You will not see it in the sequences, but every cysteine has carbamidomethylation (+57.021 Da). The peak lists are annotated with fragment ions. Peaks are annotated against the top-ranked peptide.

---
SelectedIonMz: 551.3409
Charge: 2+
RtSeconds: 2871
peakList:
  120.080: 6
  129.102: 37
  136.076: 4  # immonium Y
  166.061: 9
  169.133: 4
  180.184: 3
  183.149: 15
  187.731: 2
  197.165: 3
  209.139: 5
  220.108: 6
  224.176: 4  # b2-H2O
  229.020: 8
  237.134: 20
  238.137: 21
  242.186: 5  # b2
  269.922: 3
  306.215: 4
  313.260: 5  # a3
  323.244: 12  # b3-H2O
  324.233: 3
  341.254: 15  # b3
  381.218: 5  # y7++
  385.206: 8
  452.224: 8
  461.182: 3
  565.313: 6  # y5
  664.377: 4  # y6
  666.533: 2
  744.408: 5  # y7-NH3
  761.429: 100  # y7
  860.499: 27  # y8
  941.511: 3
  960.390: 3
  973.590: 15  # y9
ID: KLVPVGYGIR (prob. 0.99)
Mods: none | Monoisotopic mass: 1100.6706 Da | Error: -3.1 ppm | Share of listed intensity explained: 54% | Bonds covered: 5 of 9 | Taxon: Homo sapiens | Neutral mass: 1100.667 Da

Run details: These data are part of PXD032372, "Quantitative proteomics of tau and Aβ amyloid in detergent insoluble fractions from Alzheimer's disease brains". Organism: Homo sapiens. Recorded for this sample: material: frontal cortex; clinical group: Alzheimer's disease. The peptides come from proteins digested with Lys-N. MS/MS on Orbitrap Eclipse, fragmentation by HCD.